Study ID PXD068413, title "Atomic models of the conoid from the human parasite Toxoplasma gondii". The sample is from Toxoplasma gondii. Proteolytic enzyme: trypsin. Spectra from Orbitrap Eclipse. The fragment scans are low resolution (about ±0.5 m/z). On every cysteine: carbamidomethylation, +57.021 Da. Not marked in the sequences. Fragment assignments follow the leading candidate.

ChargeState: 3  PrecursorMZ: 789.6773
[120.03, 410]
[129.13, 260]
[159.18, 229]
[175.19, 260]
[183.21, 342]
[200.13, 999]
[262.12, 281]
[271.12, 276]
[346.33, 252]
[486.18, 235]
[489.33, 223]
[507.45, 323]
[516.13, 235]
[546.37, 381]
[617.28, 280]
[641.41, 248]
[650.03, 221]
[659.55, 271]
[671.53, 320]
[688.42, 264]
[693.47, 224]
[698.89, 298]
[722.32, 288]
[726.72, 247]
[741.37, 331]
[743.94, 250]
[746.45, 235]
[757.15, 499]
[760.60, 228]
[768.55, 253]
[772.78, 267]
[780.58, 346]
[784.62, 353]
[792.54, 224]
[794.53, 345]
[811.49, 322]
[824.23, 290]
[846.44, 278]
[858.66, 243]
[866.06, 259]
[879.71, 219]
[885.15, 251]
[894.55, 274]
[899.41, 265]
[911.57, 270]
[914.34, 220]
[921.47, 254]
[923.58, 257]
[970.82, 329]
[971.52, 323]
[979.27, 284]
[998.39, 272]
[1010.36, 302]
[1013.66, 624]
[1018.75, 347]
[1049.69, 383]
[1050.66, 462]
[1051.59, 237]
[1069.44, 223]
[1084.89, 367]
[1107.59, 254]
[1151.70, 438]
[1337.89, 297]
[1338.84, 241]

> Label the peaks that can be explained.
  120.03 imm. F
  159.18 imm. W
  175.19 y(1)
  183.21 b(2)-NH3
  200.13 b(2)
  271.12 b(3)
  516.13 b(10)++
  546.37 y(4)
  659.55 b(12)++
  693.47 y(5)
  792.54 y(6)
  911.57 b(16)++ or y(14)-H2O++
  921.47 y(7)
  1013.66 y(16)++
  1050.66 y(8)
  1051.59 y(8) 13C
  1084.89 y(18)++
  1151.70 y(9)
  1337.89 y(10)
  1338.84 y(10) 13C

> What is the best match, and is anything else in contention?
#1 AQAAGEEEEDWTEEVFHFSR, 99%

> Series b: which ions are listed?
b2, b3, b10 and b12.